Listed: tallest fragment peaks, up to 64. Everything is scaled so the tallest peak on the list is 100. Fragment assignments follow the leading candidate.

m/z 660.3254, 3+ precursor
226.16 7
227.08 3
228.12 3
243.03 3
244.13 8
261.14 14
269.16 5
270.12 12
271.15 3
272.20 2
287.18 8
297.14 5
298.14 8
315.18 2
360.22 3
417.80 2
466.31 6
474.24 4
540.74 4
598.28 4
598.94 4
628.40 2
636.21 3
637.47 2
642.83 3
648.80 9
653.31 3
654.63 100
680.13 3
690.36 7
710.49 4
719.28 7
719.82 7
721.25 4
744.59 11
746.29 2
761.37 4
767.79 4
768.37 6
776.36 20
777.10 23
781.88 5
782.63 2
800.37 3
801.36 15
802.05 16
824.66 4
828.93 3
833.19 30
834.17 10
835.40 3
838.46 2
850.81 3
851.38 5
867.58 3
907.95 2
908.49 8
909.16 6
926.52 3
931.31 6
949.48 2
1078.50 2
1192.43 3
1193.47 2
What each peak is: 261.14 is y2 +NK; 360.22 is y3 +V; 474.24 is y4 +N; 690.36 is y6 +SE; 761.37 is y7 +A; 540.74 is y9++ +RY; 598.28 is y10++ +D; 776.36 is y13++ +NEI; 833.19 is y14++ +L; 315.18 is b2 +QW; 297.14 is b2-H2O; 298.14 is b2-NH3; 653.31 is b5-H2O; 744.59 is b12-H2O++; 801.36 is b13-H2O++; 287.18 is a2
Top candidate: QWLNEIDRYASENVNK 0.99
Mods: none
Calculated mass: 1977.9545 Da
Intensity explained: 30%
Cleavages seen: 9 of 15
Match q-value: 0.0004

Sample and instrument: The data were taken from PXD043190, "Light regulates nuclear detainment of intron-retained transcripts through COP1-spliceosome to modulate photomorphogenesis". Material from Arabidopsis thaliana was analysed. The peptides result from digestion with trypsin. The mass spectrometer used was Orbitrap Fusion, with HCD as the fragmentation method. Low-resolution MS/MS; allow 0.5 m/z on fragment masses.